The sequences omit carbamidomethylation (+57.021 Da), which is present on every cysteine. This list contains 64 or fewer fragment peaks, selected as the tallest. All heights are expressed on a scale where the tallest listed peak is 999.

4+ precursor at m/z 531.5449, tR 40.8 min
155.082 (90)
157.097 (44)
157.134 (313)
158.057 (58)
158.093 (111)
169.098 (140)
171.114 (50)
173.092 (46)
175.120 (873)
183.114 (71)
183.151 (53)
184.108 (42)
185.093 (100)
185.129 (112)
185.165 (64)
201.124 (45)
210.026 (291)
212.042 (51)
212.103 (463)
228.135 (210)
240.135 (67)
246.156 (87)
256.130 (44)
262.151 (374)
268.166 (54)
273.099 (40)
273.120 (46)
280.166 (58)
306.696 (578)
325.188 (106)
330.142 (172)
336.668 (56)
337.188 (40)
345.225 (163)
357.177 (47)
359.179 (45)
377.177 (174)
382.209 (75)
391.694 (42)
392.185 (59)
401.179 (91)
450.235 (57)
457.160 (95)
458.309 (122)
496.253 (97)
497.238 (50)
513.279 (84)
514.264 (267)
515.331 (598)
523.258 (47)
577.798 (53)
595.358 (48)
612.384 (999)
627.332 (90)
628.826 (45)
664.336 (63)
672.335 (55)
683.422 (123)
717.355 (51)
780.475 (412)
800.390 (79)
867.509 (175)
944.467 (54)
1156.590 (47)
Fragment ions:
- 155.082: int(PG)
- 157.097: int(SP-CO)
- 157.134: int(AI-CO)
- 158.093: y1-NH3
- 169.098: int(PA)
- 171.114: int(AV)
- 175.120: y1
- 185.093: int(SP)
- 185.129: int(AI)
- 228.135: b3
- 246.156: y2
- 256.130: int(SPA)
- 268.166: int(PGI)
- 306.696: y6++
- 345.225: y3
- 458.309: y4
- 515.331: y5
- 595.358: y6-NH3
- 612.384: y6
- 683.422: y7
- 780.475: y8
- 867.509: y9
Interpretation: GAVQTKDSRAIESPAPGIVAR, very high, 99%
Formula: C90H155N29O30 | Bonds covered: 10 of 20 | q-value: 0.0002 | Protein: ATP synthase subunit alpha, chloroplastic (atpA, P26526) | Species: Chlamydomonas reinhardtii | Observed mass: 2122.150 Da

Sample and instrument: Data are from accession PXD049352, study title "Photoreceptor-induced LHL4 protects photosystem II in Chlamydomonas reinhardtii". The sample was obtained from Chlamydomonas reinhardtii. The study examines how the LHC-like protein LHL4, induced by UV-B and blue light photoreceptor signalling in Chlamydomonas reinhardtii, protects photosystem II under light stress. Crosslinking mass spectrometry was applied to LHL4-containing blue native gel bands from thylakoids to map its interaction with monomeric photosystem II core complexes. Protease for the digest: trypsin. MS used: Orbitrap Exploris 480.